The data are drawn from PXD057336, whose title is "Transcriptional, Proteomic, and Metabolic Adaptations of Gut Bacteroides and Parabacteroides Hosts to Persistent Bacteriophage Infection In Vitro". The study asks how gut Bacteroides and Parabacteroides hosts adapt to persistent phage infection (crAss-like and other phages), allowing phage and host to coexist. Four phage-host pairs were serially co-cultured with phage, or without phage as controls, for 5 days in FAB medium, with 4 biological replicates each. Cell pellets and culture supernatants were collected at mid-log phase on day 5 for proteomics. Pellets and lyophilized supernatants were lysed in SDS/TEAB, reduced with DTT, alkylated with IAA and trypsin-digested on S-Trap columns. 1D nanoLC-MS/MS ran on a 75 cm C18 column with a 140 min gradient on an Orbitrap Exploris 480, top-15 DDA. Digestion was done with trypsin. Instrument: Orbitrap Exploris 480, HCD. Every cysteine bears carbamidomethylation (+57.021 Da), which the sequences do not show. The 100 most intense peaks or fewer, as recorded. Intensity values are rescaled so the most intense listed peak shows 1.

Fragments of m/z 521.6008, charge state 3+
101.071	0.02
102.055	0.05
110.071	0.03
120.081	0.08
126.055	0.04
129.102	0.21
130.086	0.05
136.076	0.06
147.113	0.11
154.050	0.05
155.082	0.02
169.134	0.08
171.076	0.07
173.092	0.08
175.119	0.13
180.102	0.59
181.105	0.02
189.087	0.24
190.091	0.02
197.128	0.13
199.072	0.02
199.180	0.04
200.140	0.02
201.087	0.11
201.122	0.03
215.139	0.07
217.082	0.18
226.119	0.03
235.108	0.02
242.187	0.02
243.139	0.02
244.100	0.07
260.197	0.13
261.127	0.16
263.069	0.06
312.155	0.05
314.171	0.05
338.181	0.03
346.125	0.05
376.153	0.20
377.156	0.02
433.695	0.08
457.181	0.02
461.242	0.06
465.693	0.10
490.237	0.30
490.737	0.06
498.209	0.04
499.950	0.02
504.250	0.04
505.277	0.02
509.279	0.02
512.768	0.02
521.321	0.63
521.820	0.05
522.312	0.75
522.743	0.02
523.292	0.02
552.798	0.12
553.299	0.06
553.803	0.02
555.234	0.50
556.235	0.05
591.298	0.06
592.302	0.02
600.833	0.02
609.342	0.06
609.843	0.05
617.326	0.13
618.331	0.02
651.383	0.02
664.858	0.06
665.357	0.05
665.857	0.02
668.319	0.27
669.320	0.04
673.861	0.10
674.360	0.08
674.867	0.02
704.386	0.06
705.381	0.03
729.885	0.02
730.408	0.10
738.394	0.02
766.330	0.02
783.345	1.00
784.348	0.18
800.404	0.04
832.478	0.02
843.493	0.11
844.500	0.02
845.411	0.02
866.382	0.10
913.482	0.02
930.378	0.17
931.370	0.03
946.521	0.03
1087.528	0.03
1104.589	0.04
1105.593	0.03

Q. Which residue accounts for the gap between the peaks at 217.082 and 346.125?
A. Here the gap is 129.043, a match for glutamate (E) with its residue mass of 129.043.

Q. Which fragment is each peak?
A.
- 147.113: y1
- 260.197: y2
- 591.298: y5
- 704.386: y6
- 832.478: y7
- 946.521: y8
- 509.279: y9^2
- 1104.589: y10
- 552.798: y10^2
- 609.342: y11^2
- 673.861: y12^2
- 217.082: b2
- 346.125: b3
- 129.102: y1-H2O
- 130.086: y1-NH3
- 242.187: y2-H2O
- 600.833: y11-NH3^2
- 664.858: y12-H2O^2
- 199.072: b2-H2O
- 189.087: a2
- 102.055: immonium E
- 190.091: a2 M+1
- 553.299: y10^2 M+1
- 553.803: y10^2 M+2
- 592.302: y5 M+1
- 609.843: y11^2 M+1
- 665.357: y12-H2O^2 M+1
- 665.857: y12-H2O^2 M+2
- 674.360: y12^2 M+1
- 674.867: y12^2 M+2
- 1105.593: y10 M+1

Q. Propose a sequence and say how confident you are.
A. SEEISANKISEDLK
Confidence: very strong
Likely also present: LM(ox)DIGCYR (2+, m/z 522.24): y1 175.119, b2 261.127, y2 338.181, b3 376.153, y4 555.234, y5 668.319, y6 783.345, y7 930.378